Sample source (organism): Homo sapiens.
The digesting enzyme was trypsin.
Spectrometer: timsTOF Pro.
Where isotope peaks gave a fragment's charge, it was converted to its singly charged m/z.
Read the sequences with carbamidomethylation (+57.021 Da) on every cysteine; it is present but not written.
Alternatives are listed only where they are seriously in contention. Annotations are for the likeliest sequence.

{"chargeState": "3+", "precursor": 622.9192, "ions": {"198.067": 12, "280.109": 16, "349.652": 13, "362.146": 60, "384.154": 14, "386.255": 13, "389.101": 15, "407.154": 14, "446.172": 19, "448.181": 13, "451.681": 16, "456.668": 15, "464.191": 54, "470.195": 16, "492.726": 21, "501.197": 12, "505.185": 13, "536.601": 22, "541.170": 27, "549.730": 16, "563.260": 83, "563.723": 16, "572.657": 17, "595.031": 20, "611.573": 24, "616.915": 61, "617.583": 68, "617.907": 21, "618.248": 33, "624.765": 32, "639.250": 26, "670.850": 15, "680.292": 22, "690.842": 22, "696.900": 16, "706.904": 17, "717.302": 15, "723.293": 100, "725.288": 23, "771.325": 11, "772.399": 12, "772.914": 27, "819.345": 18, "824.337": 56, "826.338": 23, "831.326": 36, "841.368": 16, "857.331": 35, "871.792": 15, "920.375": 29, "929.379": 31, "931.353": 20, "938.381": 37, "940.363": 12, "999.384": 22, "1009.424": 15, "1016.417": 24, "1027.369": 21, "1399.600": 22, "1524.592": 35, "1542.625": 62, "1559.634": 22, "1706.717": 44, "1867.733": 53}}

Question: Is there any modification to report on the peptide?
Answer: None to report.

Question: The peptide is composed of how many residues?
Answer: 14 residues long.

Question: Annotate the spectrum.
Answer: 464.191 = y3 +ECR, 563.260 = y4 +V, 723.293 = y5 +C, 362.146 = y5++, 824.337 = y6 +T, 938.381 = y7 +N, 1009.424 = y8 +A, 1559.634 = y12, 1706.717 = y13 +F, 349.652 = b5++, 929.379 = b7 +CA, 920.375 = y7-H2O, 1542.625 = y12-NH3, 771.325 = y12-H2O++, 680.292 = b5-H2O, 456.668 = b7-NH3++, 563.723 = b9-H2O++, 280.109 = a2, 616.915 = precursor-H2O+++

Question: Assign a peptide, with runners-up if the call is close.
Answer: CFDKFCANTCVECR
Conf.: 0.99
Other candidates: none

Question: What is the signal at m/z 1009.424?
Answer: The peak at m/z 1009.424 is y8: the last 8 residues (ANTCVECR), charge 1+.

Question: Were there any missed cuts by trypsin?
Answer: The peptide has 1, after K4.

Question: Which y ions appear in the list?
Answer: y3, y4, y5, y6, y7, y8, y12 and y13.